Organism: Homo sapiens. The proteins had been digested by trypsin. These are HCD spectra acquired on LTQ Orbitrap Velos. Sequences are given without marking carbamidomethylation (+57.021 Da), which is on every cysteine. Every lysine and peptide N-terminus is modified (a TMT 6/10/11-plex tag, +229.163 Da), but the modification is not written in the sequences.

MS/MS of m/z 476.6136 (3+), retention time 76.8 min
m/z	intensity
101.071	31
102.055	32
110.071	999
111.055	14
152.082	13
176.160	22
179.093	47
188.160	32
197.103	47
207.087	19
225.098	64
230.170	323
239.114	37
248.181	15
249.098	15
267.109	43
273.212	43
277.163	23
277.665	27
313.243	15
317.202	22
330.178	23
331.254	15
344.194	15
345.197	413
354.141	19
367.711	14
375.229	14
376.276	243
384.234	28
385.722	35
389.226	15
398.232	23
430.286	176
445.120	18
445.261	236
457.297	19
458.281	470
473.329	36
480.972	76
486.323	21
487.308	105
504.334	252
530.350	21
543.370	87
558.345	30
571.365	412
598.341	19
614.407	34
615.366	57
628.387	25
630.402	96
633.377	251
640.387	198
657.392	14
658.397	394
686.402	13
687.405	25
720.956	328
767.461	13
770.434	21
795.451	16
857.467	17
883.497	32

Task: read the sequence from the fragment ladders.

The precursor m/z of 476.6136 at charge 3+ translates to a neutral mass of 1426.819 Da.

Reading the y ions from the C-terminus, with water plus a proton (19.018) as the start:
y1 376.276: +357.258 = K(+229.16)
y2 504.334: +128.058 = Q
y3 633.377: +129.043 = E
y4 770.434: +137.057 = H
y5 857.467: +87.033 = S
Subtracting the last y ion from MH+: 570.36 = a gap, not read here

b series, read from the N-terminus, beginning at a proton (1.007):
b1 345.197: +344.190 = D with the terminal +229.16
b2 458.281: +113.084 = L/I
b3 571.365: +113.084 = L/I
b4 658.397: +87.032 = S
b5 795.451: +137.054 = H
The last b ion falls 614.36 short of MH+ minus water, which corresponds to a gap, not read here

The assignment is DLLSHEQK, and calculation gives its mass as 1426.819 Da. The masses do not tell L from I, so that choice is not read from the ladders.

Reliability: 99%
Explained peaks: 110.07 (imm. H) | 458.28 (b2) | 345.20 (b1) | 571.37 (b3) | 658.40 (b4) | 230.17 (cleaved tag) | 504.33 (y2) | 633.38 (y3) | 376.28 (y1) | 640.39 (b4-H2O) | 430.29 (a2) | 487.31 (y2-NH3) | 630.40 (a4) | 543.37 (a3) | 225.10 (internal SH) | 615.37 (y3-H2O) | 197.10 (internal SH-CO) | 267.11 (internal HE) | 239.11 (internal HE-CO) | 385.72 (y4²⁺) | 102.06 (imm. E) | 101.07 (imm. Q) | 398.23 (b5²⁺) | 317.20 (a1) | 486.32 (y2-H2O) | 770.43 (y4) | 354.14 (internal SHE) | 207.09 (internal SH-H2O) | 857.47 (y5) | 795.45 (b5) | 389.23 (b5-H2O²⁺) | 249.10 (internal HE-H2O) | 767.46 (a5)